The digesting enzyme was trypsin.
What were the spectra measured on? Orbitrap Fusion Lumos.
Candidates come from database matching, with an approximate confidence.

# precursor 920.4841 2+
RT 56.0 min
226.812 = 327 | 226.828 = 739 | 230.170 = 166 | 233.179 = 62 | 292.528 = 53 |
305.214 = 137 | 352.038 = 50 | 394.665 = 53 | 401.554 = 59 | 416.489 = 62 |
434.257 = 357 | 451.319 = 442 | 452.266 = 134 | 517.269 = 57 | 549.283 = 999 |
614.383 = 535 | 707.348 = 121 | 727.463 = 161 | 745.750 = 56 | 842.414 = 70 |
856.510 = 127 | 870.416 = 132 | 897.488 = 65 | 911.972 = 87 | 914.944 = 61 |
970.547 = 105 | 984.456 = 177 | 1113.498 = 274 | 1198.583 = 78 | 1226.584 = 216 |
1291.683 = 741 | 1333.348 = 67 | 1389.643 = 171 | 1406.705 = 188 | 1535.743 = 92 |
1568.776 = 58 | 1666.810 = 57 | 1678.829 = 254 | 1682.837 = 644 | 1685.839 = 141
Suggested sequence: [+304.2071]-EN[+0.9840]GTYNEIYK[+304.2071] 99%
Chemical formula: C70[13C]14H128N14[15N]4O27
Explained intensity: 61%
Measured neutral mass: 1838.954 Da
Order not shown by the fragments: G3-T4
Identified fragments: 451.319 (y1 +K[+304.2071]) | 614.383 (y2 +Y) | 727.463 (y3 +I) | 856.510 (y4 +E) | 970.547 (y5 +N) | 1291.683 (y8 +GTY) | 1406.705 (y9 +N[+0.9840]) | 434.257 (b1 +[+304.2071]-E) | 549.283 (b2 +N[+0.9840]) | 707.348 (b4 +GT) | 870.416 (b5 +Y) | 984.456 (b6 +N) | 1113.498 (b7 +E) | 1226.584 (b8 +I) | 1389.643 (b9 +Y) | 842.414 (a5) | 1198.583 (a8) | 911.972 (parent-NH3^2+) | 305.214 (tag ion)